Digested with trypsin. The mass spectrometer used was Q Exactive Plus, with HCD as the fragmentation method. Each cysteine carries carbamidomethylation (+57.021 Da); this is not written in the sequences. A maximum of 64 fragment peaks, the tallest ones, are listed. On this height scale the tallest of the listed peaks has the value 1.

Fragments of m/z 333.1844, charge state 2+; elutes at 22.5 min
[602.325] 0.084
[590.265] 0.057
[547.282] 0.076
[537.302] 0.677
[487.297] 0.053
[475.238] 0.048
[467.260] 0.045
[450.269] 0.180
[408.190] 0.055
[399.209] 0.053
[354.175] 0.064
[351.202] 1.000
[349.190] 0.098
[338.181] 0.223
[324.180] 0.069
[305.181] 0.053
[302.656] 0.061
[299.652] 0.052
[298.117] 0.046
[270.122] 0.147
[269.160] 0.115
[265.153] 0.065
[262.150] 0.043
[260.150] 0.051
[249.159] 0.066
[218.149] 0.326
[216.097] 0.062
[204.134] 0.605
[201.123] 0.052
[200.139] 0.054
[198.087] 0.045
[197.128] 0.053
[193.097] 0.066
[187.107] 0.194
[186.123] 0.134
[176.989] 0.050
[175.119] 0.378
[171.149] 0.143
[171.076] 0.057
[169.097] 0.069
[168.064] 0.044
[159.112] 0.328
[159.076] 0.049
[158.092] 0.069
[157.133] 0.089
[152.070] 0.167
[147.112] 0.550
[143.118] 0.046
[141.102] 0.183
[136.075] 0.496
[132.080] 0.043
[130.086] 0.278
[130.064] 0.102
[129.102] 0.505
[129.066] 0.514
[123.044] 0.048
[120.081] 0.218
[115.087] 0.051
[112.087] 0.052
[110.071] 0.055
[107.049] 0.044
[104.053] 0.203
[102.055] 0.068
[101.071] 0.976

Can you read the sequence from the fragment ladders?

The 2+ precursor at m/z 333.1844 corresponds to a neutral mass of 664.354 Da.

y ladder from the C-terminus, baseline water + proton = 19.018:
y1 147.112: +128.094 = K
y2 204.134: +57.022 = G
y3 351.202: +147.068 = F
y4 450.269: +99.067 = V
y5 537.302: +87.033 = S
Last y -> MH+ (whole peptide): 128.06 = a gap consistent with Q, or A + G

b ladder (N-terminus first), start = proton (1.007):
b ion 129.066: +128.059 = a gap consistent with Q, or A + G
b ion 216.097: +87.031 = S

Sequence with mass gaps: [128.059]SVFGK.

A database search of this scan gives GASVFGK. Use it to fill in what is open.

Gap 128.059 -> GA (128.059)
Total: 664.354 Da calculated, 664.354 Da from the precursor.

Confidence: near certain, 99%
Ion assignments: 351.20 y3, 101.07 a2, 537.30 y5, 204.13 y2, 147.11 y1, 129.07 b2, 129.10 y1-H2O, 130.09 y1-NH3, 120.08 Imm-F, 187.11 y2-NH3, 450.27 y4, 186.12 y2-H2O, 324.18 p-H2O^2, 216.10 b3, 260.15 y5-H2O^2, 159.08 internal-AS, 198.09 b3-H2O